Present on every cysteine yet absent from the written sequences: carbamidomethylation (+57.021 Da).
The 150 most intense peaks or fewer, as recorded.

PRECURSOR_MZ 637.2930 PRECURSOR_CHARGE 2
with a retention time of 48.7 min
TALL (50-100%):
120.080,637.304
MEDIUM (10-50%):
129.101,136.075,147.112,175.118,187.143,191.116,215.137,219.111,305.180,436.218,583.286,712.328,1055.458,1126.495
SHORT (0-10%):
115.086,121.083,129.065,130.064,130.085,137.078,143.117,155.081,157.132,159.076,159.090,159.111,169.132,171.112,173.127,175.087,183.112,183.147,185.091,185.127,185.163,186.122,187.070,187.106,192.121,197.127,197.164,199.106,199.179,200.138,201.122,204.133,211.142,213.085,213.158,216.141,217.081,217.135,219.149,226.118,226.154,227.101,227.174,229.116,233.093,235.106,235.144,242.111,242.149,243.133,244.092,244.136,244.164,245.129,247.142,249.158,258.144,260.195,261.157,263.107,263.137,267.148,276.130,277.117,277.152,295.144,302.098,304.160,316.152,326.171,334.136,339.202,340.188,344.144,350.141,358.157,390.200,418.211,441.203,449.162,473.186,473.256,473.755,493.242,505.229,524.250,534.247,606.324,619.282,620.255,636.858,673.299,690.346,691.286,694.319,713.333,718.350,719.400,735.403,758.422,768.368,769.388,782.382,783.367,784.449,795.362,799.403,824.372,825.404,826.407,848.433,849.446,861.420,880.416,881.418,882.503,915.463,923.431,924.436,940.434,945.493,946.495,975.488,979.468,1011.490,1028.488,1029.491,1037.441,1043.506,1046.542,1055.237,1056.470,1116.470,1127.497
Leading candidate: FADDIEFMTGK
Posterior probability: 99%
Other candidates: none found
Precursor error: +1.4 ppm | Explained intensity: 51% | Cleavages seen: 10 of 10 | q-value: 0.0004 | Neutral mass: 1272.571 Da | Residues whose order the peaks leave open: none
What each peak is: 147.112 y1+, 204.133 y2+, 305.180 y3+, 436.218 y4+, 583.286 y5+, 712.328 y6+, 825.404 y7+, 940.434 y8+, 1055.458 y9+, 1126.495 y10+, 219.111 b2+, 334.136 b3+, 449.162 b4+, 691.286 b6+, 129.101 y1-H2O+, 130.085 y1-NH3+, 186.122 y2-H2O+, 187.106 y2-NH3+, 418.211 y4-H2O+, 694.319 y6-H2O+, 1037.441 y9-H2O+, 191.116 a2+, 159.076 int(TG), 187.070 int(AD), 201.122 int(DI-CO), 215.137 int(IE-CO), 229.116 int(DI), 233.093 int(MT), 243.133 int(IE), 277.117 int(EF), 302.098 int(ADD), 344.144 int(DDI), 358.157 int(DIE), 390.200 int(IEF), 473.186 int(DDIE), 120.080 imm(F), 121.083 imm(F) isotope, 192.121 a2+ isotope, 216.141 int(IE-CO) isotope, 244.136 int(IE) isotope, 713.333 y6+ isotope, 826.407 y7+ isotope, 1056.470 y9+ isotope, 1127.497 y10+ isotope

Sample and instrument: For digestion, trypsin was used. Tandem mass spectra were obtained on Orbitrap Fusion Lumos.